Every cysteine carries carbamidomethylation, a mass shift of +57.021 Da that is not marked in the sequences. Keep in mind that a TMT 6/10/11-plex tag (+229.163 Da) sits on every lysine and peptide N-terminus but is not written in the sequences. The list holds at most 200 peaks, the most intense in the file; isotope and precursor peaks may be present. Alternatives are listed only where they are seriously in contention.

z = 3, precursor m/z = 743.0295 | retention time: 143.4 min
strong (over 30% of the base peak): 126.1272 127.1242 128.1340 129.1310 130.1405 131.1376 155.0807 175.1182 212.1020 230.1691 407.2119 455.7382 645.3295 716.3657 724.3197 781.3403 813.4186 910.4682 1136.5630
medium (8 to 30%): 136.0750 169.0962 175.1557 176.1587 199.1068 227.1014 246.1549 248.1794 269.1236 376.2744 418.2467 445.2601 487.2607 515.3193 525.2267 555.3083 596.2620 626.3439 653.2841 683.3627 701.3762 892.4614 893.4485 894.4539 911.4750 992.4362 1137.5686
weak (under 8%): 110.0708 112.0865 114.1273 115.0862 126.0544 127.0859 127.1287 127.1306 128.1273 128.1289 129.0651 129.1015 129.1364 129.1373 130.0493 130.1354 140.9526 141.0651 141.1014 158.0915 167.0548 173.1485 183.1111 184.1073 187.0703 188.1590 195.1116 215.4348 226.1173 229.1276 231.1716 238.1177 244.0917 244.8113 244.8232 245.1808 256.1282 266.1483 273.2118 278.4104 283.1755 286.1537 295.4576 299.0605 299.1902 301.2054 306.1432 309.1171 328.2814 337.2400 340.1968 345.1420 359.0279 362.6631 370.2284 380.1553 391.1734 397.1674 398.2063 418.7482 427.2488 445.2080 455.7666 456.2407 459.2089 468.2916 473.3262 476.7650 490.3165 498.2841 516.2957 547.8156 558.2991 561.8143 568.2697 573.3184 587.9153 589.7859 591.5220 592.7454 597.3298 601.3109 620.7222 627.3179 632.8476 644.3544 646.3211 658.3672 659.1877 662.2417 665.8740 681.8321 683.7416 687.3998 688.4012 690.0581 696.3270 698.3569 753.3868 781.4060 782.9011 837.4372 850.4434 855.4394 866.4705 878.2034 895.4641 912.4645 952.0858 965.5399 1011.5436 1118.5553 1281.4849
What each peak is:
mz,ion
112.0865,imm R-17
126.1272,reporter
127.0859,internal GP-28
127.1242,reporter
127.1287,reporter
127.1306,reporter
128.1273,reporter
128.1289,reporter
128.1340,reporter
129.0651,internal AG
129.1310,reporter
129.1364,reporter
129.1373,reporter
130.1354,reporter
130.1405,reporter
131.1376,reporter
141.1014,internal PA-28
155.0807,internal GP
158.0915,y1-17
169.0962,internal PA
175.1182,y1
195.1116,internal PP
199.1068,internal PE-28
212.1020,internal GPG
226.1173,internal AGP
227.1014,internal PE
230.1691,tag ion
231.1716,tag ion isotope
238.1177,internal PAS-18
256.1282,internal PAS
266.1483,internal PPA
269.1236,internal GPGG
370.2284,b2-98
397.1674,b1
398.2063,y9-18^2
407.2119,y9^2
427.2488,b3-98
455.7382,y10^2
456.2407,y10^2 isotope
487.2607,y5
498.2841,b4-98
525.2267,b3
555.3083,b5-98
558.2991,y6
568.2697,a4
596.2620,b4
626.3439,b6-98
627.3179,y7-18
645.3295,y7
653.2841,b5
683.3627,b7-98
696.3270,a6
698.3569,y8-18
716.3657,y8
724.3197,b6
781.3403,b7
813.4186,y9
837.4372,b9-98
892.4614,y10-18
893.4485,y10-17
894.4539,b10-98
895.4641,b10-98 isotope
910.4682,y10
911.4750,y10 isotope
992.4362,b10
1118.5553,y12-18
1136.5630,y12
1137.5686,y12 isotope
Proposed sequence: S(+79.97)AGAGAGPGGVPEPPASAGPASR (prob. 99%)
Modifications: phosphorylation on S1; Share of listed intensity explained: 76%; Bonds covered: 15 of 22; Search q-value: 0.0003; Order taken from the database: A2-G3, P8-G10, P12-E13, G19-S22

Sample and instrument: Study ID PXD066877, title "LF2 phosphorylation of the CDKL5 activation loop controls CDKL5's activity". Taxon: Chlamydomonas reinhardtii. Conditions of this sample: method: TMT 6-plex, Q Exactive Plus. enzyme=trypsin. Fragmentation by HCD.